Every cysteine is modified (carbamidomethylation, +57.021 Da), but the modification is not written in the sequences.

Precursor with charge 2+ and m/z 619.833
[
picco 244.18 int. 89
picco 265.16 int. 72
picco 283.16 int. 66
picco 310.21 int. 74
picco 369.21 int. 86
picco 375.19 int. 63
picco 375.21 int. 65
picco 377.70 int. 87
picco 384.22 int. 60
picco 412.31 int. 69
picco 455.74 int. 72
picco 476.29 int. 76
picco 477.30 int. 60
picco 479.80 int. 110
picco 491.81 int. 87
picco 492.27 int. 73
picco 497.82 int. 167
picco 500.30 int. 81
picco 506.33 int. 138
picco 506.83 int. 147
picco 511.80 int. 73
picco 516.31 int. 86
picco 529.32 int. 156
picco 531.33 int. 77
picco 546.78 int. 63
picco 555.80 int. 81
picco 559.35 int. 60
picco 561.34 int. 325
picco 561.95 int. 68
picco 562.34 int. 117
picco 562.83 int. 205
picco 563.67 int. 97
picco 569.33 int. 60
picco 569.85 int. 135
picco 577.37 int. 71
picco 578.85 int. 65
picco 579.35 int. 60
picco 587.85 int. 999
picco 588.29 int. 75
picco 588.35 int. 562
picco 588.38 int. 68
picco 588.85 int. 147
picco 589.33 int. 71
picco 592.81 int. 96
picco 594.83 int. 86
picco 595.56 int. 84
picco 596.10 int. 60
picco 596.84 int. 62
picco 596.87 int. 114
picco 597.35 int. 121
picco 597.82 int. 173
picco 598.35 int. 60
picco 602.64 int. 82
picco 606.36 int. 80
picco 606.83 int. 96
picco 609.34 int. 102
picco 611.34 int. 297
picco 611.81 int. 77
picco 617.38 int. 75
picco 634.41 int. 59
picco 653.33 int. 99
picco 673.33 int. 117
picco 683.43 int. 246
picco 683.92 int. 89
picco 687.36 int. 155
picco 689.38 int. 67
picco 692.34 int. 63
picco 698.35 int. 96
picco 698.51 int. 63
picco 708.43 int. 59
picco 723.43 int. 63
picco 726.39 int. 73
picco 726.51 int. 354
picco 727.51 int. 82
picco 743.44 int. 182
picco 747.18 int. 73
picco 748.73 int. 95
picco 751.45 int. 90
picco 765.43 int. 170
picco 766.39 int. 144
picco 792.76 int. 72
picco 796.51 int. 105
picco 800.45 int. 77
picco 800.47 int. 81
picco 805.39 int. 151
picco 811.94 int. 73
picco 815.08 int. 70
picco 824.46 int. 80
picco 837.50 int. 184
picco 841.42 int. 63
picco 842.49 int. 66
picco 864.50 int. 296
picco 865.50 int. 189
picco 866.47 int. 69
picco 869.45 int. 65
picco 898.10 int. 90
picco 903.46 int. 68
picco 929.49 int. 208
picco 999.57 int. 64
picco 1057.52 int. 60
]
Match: GGM[+15.9949]IVRIGEKY
Conf.: 99%
Modifications: oxidation on M3
Chemical formula: C54H91N15O16S
Calculated mass: 1237.6489 Da
Matched intensity: 18%
Bonds covered: 8 of 10
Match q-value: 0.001
Protein match: ATP synthase peripheral stalk subunit OSCP, mitochondrial (ATP5PO, P48047)
Residues: 183-193
Species: Homo sapiens
Precursor neutral mass: 1237.651 Da
Residues the ladder does not order: M3-I4
Assignments: b7-17 = 726.51 | y7 = 864.50 | b9 = 929.49 | y9^2 = 562.83 | y7 13C = 865.50 | b7 = 743.44 | y6 = 765.43 | y5 = 609.34 | b3-18 = 244.18 | b7-17 13C = 727.51 | b8 = 800.47 | y2 = 310.21 | b4 = 375.21 | b10 = 1057.52

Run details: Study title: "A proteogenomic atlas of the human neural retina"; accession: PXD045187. Source species: Homo sapiens. Sample conditions: material: neural retina; clinical group: healthy (no visual impairment). Digested with chymotrypsin. Instrument | timsTOF Pro 2. Expect fragment mass errors of up to 0.5 m/z.